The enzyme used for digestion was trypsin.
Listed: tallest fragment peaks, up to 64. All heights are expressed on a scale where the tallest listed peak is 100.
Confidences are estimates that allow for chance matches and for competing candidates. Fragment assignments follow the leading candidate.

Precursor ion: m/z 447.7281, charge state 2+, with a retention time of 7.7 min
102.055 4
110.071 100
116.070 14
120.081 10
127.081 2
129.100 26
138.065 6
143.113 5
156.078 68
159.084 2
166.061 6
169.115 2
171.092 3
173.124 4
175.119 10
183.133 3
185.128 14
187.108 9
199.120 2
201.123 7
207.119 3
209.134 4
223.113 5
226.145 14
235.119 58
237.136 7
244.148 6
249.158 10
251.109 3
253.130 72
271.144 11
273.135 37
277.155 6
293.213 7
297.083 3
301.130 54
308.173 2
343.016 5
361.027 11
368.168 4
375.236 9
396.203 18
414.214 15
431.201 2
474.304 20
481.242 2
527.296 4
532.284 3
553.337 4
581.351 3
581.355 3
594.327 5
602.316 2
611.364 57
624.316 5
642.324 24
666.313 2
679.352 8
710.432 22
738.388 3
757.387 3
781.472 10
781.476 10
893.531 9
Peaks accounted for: imm. H 110.071 | y1-H2O+ 138.065 | y1+ 156.078 | y2-H2O+ 235.119 | int(YI-CO) 249.158 | y2+ 253.130 | a2+ 273.135 | int(YI) 277.155 | b2+ 301.130 | b3-H2O+ 396.203 | b3+ 414.214 | y4+ 481.242 | b4+ 527.296 | y5+ 594.327 | b5-H2O+ 624.316 | b5+ 642.324 | y6+ 757.387
Possible peptides:
1. HYIIDPH	high
2. HYILDPH	very low
Mass alone cannot separate the I and L versions.
Modifications: none; Chemical formula: C42H59N11O11; Error: +2.3 ppm; Matched intensity: 56%; Bonds covered: 6 of 6; Precursor neutral mass: 893.442 Da